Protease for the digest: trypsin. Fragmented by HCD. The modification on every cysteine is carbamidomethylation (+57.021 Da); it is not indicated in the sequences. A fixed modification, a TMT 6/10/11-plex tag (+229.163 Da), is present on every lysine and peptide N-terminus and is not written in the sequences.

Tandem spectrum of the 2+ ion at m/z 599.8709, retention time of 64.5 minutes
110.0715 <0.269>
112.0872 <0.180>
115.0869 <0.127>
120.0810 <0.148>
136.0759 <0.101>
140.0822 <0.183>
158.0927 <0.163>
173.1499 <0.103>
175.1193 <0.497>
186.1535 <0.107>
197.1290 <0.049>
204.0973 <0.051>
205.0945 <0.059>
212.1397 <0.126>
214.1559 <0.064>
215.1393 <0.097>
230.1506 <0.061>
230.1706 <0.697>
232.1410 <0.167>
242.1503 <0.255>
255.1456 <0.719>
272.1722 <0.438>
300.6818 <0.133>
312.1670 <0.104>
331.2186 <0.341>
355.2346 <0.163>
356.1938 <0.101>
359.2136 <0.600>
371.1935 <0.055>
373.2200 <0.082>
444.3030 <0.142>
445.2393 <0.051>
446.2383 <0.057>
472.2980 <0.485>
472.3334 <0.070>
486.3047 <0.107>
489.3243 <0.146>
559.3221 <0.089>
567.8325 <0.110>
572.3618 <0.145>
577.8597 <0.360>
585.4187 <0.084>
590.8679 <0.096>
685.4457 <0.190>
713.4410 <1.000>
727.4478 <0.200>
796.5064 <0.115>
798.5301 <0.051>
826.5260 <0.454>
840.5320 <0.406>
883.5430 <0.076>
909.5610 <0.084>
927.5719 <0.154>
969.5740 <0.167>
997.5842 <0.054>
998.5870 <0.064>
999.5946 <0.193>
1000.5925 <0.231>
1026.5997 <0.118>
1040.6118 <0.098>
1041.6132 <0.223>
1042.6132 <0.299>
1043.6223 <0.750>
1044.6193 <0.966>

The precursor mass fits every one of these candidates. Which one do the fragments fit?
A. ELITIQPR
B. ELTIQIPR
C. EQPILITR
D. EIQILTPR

Choose D, EIQILTPR. Count the b and y ions that match: 7 for A, 7 for B, 3 for C and 11 for D.

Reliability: near certain
Ions assigned:
  175.1193 y1 +R
  272.1722 y2 +P
  373.2200 y3 +T
  486.3047 y4 +L
  727.4478 y6 +QI
  840.5320 y7 +I
  359.2136 b1 +E
  472.2980 b2 +I
  713.4410 b4 +QI
  826.5260 b5 +L
  927.5719 b6 +T
  158.0927 y1-NH3
  255.1456 y2-NH3
  356.1938 y3-NH3
  909.5610 b6-H2O
  331.2186 a1
  444.3030 a2
  572.3618 a3
  685.4457 a4
  798.5301 a5
  590.8679 precursor-H2O(2+)
  197.1290 internal LT-H2O
  214.1559 internal IQ-CO
  215.1393 internal LT
  242.1503 internal IQ
  355.2346 internal IQI
  112.0872 imm R-NH3
  230.1706 whole tag